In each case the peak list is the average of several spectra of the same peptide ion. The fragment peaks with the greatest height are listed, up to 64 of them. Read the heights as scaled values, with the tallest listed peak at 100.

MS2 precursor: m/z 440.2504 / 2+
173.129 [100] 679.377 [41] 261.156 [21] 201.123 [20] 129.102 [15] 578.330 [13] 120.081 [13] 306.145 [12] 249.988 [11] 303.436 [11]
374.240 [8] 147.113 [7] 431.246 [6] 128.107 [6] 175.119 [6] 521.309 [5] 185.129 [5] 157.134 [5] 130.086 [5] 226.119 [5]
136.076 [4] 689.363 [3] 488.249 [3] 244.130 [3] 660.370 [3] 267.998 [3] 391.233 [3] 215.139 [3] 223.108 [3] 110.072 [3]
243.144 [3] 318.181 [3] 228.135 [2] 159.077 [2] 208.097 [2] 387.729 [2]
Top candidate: SLTGFINK
Certainty: 99%
Mods: none
Calculated monoisotopic mass: 878.4862 Da
Bond coverage: 6 of 7
Order not shown by the fragments: S1-L2
Identified fragments: 120.081 -> immonium F, 129.102 -> y1-H2O, 130.086 -> y1-NH3, 147.113 -> y1, 159.077 -> int(TG), 173.129 -> a2, 201.123 -> b2, 215.139 -> int(LT), 228.135 -> int(IN), 243.144 -> y2-H2O, 244.130 -> y2-NH3, 261.156 -> y2, 306.145 -> int(TGF), 318.181 -> int(GFI), 374.240 -> y3, 387.729 -> y7-H2O^2, 431.246 -> p-H2O^2, 488.249 -> b5-H2O, 521.309 -> y4, 578.330 -> y5, 679.377 -> y6

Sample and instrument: Sample source (organism): Escherichia coli. Fragmented by HCD.